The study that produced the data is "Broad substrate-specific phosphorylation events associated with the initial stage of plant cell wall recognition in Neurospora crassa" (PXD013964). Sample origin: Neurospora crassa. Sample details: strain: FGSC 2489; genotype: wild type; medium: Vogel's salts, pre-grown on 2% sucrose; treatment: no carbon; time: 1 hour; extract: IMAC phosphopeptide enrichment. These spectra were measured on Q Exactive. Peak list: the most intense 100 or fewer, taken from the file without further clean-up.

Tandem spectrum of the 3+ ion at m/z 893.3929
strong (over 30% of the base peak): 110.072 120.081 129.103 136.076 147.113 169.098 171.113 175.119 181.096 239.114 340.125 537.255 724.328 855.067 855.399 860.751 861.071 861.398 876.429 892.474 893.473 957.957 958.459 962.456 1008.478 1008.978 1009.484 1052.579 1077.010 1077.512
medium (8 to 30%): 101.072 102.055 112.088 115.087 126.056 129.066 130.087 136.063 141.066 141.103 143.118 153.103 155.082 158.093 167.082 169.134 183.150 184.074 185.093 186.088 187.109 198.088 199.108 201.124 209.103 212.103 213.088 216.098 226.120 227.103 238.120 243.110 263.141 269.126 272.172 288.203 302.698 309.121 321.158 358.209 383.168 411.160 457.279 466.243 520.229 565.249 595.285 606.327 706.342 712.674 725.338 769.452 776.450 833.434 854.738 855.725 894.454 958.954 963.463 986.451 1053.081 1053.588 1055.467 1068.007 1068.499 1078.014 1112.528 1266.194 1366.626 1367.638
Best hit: GGAGNAHTYTQRPTLS[Phospho]FDEEYQR, 0.95
Calculated monoisotopic mass: 2677.1558 Da
Backbone bonds with an ion: 7 of 22
Order not shown by the fragments: G1-A3, N5-H7, T8-D18, Y21-Q22
Fragment matches:
ion	m/z
immonium Q	101.07
immonium E	102.06
immonium H	110.07
immonium R-NH3	112.09
immonium F	120.08
immonium Y	136.08
a3	158.09
y1	175.12
b3	186.09
b4	243.11
b5-NH3	340.13
b6-NH3	411.16
y3	466.24
a7	537.26
b7	565.25
y4	595.29
y5	724.33
y5 iso1	725.34
y14-H3PO4^2+	876.43
y15-H3PO4^2+	957.96
y15-H3PO4^2+ iso1	958.46
y15-H3PO4^2+ iso2	958.95
y16-H3PO4^2+	1008.48
y16-H3PO4^2+ iso1	1008.98
y16-H3PO4^2+ iso2	1009.48
y17-H3PO4^2+	1077.01
y17-H3PO4^2+ iso1	1077.51
y17-H3PO4^2+ iso2	1078.01
y18-H3PO4^2+	1112.53
y11-H3PO4	1366.63
y11-H3PO4 iso1	1367.64